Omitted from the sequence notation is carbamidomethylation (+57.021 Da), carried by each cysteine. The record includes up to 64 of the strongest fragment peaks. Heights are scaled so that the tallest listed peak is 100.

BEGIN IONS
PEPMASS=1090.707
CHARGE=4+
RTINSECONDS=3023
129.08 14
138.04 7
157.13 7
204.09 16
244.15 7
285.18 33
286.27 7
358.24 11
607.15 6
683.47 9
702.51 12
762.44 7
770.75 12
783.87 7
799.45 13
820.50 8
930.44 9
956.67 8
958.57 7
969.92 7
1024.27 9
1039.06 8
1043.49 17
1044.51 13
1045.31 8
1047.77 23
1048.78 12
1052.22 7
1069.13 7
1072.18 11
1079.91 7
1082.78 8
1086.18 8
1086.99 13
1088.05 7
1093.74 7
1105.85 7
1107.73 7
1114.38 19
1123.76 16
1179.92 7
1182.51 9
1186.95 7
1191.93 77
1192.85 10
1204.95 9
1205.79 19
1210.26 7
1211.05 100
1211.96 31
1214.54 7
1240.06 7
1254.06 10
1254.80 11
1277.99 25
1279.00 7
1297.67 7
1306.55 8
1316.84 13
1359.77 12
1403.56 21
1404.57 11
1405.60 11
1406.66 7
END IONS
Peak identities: 129.08 a2+ or y1-H2O+, 157.13 b2+, 204.09 y2+, 244.15 y3-NH3+, 285.18 b3+, 683.47 y7+, 702.51 y13++, 799.45 y15++, 930.44 y9+, 969.92 y18++, 1043.49 y19++, 1086.18 precursor-H2O++++, 1086.99 y29+++, 1123.76 y20++, 1179.92 y21++, 1191.93 y32+++, 1214.54 b12-NH3+, 1306.55 y12+, 1403.56 y13+, 1404.57 y13+ isotope
Match: GVQMDAEGPCGERPCENGGICFLLDGHPTCDCSTTGYGGK
P(correct): 0.99
Theoretical neutral mass: 4358.7854 Da
Bond coverage: 14 of 39
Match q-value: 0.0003
From protein: Neurexin-3 (NRXN3, Q9Y4C0)
Observed mass: 4358.799 Da

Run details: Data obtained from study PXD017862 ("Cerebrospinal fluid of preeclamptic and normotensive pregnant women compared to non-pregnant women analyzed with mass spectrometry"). The specimen is from Homo sapiens. CSF (1 mL) taken before anesthetic administration, centrifuged within one hour, stored at -80 °C; label-free LC-MS/MS on an Orbitrap Fusion Lumos. Experimental condition: material: cerebrospinal fluid; clinical group: preeclampsia. Protein cleavage by trypsin. Acquired on Orbitrap Fusion Lumos. Fragment m/z values are accurate only to about 0.5.